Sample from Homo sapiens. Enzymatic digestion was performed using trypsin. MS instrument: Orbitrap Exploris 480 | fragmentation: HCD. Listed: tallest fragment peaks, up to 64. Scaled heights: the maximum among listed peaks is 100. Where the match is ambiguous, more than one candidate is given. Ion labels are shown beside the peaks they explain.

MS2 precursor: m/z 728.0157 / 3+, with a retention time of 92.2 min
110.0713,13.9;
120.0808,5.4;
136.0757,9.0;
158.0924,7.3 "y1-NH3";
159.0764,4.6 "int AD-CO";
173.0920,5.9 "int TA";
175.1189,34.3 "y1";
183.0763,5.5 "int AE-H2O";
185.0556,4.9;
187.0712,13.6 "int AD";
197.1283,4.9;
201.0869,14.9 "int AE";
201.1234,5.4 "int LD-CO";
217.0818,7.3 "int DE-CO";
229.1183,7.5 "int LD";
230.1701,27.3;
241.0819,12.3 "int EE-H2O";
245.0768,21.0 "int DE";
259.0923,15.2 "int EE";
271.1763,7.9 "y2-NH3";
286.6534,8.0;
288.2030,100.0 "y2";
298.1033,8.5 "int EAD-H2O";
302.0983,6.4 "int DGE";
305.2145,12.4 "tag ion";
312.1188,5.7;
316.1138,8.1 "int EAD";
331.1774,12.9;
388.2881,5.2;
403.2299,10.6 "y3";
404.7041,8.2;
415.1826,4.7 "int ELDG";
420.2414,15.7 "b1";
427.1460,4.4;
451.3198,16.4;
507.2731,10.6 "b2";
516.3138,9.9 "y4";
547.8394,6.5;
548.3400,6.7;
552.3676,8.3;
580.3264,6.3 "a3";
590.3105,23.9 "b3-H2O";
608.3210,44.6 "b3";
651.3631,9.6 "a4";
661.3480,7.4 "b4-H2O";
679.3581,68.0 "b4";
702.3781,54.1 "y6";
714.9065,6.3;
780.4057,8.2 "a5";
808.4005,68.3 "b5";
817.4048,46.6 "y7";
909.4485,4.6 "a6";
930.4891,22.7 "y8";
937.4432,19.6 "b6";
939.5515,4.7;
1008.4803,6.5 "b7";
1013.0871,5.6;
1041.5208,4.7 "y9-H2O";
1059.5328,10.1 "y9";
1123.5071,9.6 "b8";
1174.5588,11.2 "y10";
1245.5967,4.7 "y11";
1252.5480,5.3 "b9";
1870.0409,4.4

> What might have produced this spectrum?
[+304.2071]-DSTAEEADELDGEIDLR (prob. 0.99)

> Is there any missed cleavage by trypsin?
Missed cleavages: none.